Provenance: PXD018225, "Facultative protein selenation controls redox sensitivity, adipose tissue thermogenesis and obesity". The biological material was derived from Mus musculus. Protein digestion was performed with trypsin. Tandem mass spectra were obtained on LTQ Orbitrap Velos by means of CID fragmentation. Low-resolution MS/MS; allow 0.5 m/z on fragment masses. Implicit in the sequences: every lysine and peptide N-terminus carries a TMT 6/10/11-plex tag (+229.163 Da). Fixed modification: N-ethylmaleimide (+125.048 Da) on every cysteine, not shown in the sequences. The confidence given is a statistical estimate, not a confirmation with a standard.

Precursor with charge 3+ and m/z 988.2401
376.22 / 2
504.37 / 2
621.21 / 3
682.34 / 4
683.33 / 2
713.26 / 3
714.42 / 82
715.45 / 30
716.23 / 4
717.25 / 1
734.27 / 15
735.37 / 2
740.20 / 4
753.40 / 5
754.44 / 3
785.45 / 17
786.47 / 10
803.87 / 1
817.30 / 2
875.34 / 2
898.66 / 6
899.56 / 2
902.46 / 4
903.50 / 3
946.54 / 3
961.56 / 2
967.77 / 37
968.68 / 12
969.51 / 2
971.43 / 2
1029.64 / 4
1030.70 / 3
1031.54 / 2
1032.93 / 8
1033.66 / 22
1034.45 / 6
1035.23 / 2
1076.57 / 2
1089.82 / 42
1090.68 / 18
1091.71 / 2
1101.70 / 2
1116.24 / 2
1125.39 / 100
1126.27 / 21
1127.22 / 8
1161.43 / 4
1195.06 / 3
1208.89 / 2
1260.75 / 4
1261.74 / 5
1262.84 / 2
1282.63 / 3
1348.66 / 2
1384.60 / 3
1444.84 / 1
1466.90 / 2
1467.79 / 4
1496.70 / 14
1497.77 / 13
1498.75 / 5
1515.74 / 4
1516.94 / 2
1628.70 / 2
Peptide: YCLPASPPVTLPIQVMLAPLQK [99%]
Modifications: only the fixed ones
Molecular formula: C133[13C]8H230N28[15N]2O34S2
Error: +4.8 ppm
Intensity explained: 69%
Backbone bonds with an ion: 11 of 21
Protein: RAD50-interacting protein 1 (Rint1, Q8BZ36)
Protein positions: 294-315
Neutral mass: 2961.698 Da
Order not fixed by the main ion series: Y1-C2, P4-A5, S6-V9, T10-L11, P12-V15, P19-L20
Peak labels:
376.22 → y1
504.37 → y2
714.42 → y4
785.45 → y5
898.66 → y6
1029.64 → y7
1466.90 → y11
621.21 → b2
734.27 → b3
902.46 → b5
1282.63 → b9
1496.70 → b11
967.77 → b15^2
1032.93 → b16^2
1089.82 → b17^2
1125.39 → b18^2
971.43 → b6-H2O
715.45 → y4 M+1
735.37 → b3 M+1
786.47 → y5 M+1
899.56 → y6 M+1
903.50 → b5 M+1
1030.70 → y7 M+1
1497.77 → b11 M+1